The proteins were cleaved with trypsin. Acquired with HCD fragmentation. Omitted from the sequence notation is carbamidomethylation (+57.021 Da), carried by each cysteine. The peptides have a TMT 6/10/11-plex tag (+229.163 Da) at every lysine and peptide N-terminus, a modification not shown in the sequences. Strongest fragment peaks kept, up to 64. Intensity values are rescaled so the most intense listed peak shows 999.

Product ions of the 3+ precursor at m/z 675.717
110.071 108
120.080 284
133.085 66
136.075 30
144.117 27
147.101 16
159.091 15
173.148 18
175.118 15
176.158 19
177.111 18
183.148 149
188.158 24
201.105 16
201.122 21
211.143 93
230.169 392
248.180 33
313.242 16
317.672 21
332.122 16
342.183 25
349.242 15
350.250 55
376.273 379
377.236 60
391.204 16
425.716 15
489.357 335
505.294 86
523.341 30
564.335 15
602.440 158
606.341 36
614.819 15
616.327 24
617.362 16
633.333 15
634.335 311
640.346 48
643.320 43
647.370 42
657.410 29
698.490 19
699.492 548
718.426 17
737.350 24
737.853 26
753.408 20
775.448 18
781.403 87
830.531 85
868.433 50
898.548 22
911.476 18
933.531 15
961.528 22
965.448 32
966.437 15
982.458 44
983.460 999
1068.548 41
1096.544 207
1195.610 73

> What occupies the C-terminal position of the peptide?
That is lysine (K).

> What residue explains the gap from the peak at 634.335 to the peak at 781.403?
The gap amounts to 147.068; the matching residue is phenylalanine (F) at residue mass 147.068.

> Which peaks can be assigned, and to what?
  376.27 y1 +K
  489.36 y2 +I
  602.44 y3 +L
  699.49 y4 +P
  350.25 y4^2
  830.53 y5 +M
  377.24 b1 +F
  505.29 b2 +Q
  634.34 b3 +E
  781.40 b4 +F
  868.43 b5 +S
  983.46 b6 +D
  1096.54 b7 +I
  1195.61 b8 +V
  616.33 b3-H2O
  965.45 b6-H2O
  966.44 b6-NH3
  349.24 a1
  606.34 a3
  753.41 a4
  1068.55 a7
  183.15 int. PL-CO
  211.14 int. PL
  342.18 int. MPL
  120.08 imm. F
  230.17 cleaved tag

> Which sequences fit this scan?
FQEFSDIVMPLIK
Conf.: 99%
Alternatives: none found

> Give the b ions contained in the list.
b1, b2, b3, b4, b5, b6, b7 and b8.

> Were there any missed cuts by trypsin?
There are none.